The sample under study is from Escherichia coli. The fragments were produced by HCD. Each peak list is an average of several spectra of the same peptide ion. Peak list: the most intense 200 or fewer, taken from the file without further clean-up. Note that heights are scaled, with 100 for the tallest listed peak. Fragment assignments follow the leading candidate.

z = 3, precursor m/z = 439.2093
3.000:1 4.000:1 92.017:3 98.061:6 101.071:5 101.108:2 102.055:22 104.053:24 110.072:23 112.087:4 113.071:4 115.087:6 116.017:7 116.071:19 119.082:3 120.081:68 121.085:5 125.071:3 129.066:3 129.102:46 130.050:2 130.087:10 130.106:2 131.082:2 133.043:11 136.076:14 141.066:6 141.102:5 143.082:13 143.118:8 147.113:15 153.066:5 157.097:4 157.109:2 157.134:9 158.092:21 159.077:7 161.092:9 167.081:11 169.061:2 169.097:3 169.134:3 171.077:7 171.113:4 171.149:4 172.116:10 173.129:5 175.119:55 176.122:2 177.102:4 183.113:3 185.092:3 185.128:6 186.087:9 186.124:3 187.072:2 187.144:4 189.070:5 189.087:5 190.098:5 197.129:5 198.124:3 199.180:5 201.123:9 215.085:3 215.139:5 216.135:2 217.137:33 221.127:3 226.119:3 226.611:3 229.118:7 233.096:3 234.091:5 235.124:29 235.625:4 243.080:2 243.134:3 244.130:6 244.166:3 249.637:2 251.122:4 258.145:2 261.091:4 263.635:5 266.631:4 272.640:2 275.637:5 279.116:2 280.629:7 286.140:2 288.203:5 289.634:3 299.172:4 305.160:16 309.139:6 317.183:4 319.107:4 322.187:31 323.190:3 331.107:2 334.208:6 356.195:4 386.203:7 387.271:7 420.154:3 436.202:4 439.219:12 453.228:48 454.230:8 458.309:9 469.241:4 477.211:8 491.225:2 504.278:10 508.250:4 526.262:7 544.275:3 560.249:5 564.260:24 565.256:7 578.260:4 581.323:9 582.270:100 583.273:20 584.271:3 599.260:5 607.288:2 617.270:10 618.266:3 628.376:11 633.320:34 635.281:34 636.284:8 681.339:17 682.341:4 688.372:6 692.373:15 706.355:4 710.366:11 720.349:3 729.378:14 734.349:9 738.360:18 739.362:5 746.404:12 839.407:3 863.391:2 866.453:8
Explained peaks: 175.12 y1, 322.19 y2, 453.23 y3, 582.27 y4, 681.34 y5, 738.36 y6, 839.41 y7, 216.14 b2, 317.18 b3, 477.21 b4, 578.26 b5, 289.63 b5^2, 635.28 b6, 734.35 b7, 863.39 b8, 157.11 y1-18, 158.09 y1-17, 305.16 y2-17, 436.20 y3-17, 564.26 y4-18, 720.35 y6-18, 198.12 b2-18, 299.17 b3-18, 560.25 b5-18, 280.63 b5-18^2, 617.27 b6-18, 309.14 b6-18^2, 101.11 a1, 607.29 a6, 706.36 a7, 129.10 internal GV-28, 131.08 internal TG-28, 141.07 internal TG-18, 157.10 internal GV, 159.08 internal TG, 161.09 internal ST-28, 171.08 internal ST-18, 189.09 internal ST, 201.12 internal VE-28, 229.12 internal VE, 233.10 internal EM-28, 243.08 internal EM-18, 251.12 internal MF-28, 258.15 internal TGV, 261.09 internal EM, 279.12 internal MF, 286.14 internal GVE, 319.11 internal C(+57.02)TG, 420.15 internal TC(+57.02)TG, 102.06 E immonium, 104.05 M immonium, 112.09 R-17 immonium, 120.08 F immonium, 133.04 C(cam) immonium, 121.09 F immonium 13C, 130.11 internal GV-28 13C, 176.12 y1 13C, 323.19 y2 13C, 454.23 y3 13C, 565.26 y4-18 13C, 583.27 y4 13C, 584.27 y4 13C2, 618.27 b6-18 13C, 636.28 b6 13C, 682.34 y5 13C, 739.36 y6 13C
Call: KSTC(+57.02)TGVEMFR (prob. 0.99)
Modifications: carbamidomethylation on C4; Molecular formula: C54H90N16O18S2; Intensity explained: 57%; Order taken from the database: K1-S2